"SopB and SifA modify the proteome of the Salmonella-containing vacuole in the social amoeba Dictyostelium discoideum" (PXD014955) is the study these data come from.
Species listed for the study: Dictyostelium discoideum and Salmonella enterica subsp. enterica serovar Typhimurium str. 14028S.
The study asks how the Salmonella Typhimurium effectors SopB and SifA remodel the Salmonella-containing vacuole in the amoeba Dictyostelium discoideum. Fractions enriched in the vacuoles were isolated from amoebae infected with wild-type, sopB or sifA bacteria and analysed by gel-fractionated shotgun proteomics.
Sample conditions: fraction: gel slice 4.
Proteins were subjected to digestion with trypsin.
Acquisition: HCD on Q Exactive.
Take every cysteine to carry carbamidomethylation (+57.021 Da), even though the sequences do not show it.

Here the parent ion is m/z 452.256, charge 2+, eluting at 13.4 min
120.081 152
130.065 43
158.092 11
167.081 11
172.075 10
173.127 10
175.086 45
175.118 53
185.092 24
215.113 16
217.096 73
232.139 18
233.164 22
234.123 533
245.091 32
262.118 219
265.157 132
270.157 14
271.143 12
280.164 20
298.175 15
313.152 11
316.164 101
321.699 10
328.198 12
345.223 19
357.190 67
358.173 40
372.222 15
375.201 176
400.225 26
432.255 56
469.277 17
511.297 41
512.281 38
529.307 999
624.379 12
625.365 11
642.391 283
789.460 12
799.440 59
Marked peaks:
| m/z | ion |
|---|---|
| 175.118 | y1 |
| 232.139 | y2 |
| 345.223 | y3 |
| 432.255 | y4 |
| 529.307 | y5 |
| 265.157 | y5^2 |
| 642.391 | y6 |
| 321.699 | y6^2 |
| 789.460 | y7 |
| 262.118 | b2 |
| 375.201 | b3 |
| 158.092 | y1-NH3 |
| 215.113 | y2-NH3 |
| 328.198 | y3-NH3 |
| 511.297 | y5-H2O |
| 512.281 | y5-NH3 |
| 624.379 | y6-H2O |
| 625.365 | y6-NH3 |
| 245.091 | b2-NH3 |
| 357.190 | b3-H2O |
| 358.173 | b3-NH3 |
| 234.123 | a2 |
| 167.081 | int(PS-H2O) |
| 185.092 | int(PS) |
| 280.164 | int(LPS-H2O) |
| 298.175 | int(LPS) |
| 120.081 | F immonium |
Possible peptides:
#1 NFLPSIGR	very high, 99%
Mods: none | Formula: C41H66N12O11 | Bond coverage: 7 of 7 | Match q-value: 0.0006 | Source protein: propionyl-CoA carboxylase (pccA, Q553S7) | Observed mass: 902.497 Da